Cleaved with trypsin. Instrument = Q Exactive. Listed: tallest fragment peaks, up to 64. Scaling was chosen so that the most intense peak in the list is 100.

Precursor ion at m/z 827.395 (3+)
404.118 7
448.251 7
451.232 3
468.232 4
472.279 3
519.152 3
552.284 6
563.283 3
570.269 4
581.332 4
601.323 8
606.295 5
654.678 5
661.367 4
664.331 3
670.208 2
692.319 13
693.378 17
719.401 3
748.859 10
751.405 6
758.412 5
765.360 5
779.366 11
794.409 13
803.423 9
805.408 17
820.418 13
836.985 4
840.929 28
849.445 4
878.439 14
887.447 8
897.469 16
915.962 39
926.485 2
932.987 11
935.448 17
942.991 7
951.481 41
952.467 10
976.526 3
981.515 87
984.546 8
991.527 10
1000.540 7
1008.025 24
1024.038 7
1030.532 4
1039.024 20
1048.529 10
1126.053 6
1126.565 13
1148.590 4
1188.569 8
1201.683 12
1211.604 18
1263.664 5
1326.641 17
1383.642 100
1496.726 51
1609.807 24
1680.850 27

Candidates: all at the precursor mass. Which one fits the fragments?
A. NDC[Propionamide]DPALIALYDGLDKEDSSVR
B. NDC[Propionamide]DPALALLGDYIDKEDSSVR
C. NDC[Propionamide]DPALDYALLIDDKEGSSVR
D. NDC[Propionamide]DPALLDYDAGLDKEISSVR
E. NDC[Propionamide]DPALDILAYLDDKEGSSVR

Option B, NDC[Propionamide]DPALALLGDYIDKEDSSVR.

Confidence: 90%
Fragment annotation:
448.251  y4
468.232  y8++
519.152  b4
563.283  y5
606.295  y10++
670.208  b6-NH3
692.319  y6
748.859  y13++
805.408  y14++
820.418  y7
840.929  y15++
897.469  y16++
932.987  y17++
935.448  y8
981.515  y18++
1039.024  y19++
1048.529  y9
1126.053  y20++
1126.565  y20++ 13C
1211.604  y10
1383.642  y12
1496.726  y13
1609.807  y14
1680.850  y15